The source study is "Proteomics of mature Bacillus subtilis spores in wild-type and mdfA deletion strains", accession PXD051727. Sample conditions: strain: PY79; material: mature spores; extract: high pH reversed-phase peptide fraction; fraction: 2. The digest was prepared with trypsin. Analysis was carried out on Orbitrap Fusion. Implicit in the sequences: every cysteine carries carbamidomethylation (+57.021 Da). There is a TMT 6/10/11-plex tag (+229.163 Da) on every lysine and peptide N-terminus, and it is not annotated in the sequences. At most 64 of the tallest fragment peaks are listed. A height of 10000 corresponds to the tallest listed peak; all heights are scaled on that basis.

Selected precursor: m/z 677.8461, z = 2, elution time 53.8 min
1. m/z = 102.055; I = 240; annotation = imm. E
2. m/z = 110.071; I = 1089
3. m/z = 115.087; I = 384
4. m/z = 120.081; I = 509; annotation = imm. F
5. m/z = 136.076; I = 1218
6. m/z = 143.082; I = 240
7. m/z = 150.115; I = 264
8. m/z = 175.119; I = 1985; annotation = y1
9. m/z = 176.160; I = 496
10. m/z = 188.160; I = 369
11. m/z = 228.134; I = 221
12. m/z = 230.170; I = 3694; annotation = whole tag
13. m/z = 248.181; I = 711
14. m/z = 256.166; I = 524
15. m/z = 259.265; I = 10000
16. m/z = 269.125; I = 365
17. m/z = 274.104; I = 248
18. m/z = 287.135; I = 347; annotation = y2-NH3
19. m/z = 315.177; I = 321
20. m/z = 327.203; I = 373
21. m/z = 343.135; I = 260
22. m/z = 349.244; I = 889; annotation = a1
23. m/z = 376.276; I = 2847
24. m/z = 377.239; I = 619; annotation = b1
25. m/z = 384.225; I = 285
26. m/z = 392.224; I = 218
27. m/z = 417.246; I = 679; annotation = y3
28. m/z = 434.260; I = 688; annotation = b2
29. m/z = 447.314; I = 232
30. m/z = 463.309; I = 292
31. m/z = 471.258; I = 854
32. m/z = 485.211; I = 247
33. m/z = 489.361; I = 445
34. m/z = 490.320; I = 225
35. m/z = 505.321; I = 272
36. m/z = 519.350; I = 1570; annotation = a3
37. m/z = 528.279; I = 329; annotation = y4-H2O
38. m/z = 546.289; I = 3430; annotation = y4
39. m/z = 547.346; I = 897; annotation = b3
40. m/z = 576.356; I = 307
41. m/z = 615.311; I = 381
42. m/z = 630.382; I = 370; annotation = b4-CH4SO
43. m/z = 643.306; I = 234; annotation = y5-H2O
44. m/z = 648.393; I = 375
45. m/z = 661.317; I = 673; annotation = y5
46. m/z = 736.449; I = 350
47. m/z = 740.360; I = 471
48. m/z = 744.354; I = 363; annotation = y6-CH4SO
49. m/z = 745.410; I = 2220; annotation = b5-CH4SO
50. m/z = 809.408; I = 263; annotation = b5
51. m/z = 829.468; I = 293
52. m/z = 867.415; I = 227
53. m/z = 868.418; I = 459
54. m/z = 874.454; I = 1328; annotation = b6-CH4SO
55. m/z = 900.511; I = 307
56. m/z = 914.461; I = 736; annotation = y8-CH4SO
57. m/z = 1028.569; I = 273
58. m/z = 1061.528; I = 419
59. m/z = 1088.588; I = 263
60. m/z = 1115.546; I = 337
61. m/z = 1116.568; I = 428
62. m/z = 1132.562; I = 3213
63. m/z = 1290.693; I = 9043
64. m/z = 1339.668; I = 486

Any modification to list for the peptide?
Yes. Mods: oxidation on M4 and deamidation on N5.

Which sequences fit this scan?
FGIM(+15.99)N(+0.98)ELER
Est. probability: 99%

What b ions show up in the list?
b1, b2, b3 and b5.

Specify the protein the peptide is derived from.
Histidine biosynthesis bifunctional protein HisIE (hisI, O34912), residues 114 to 122.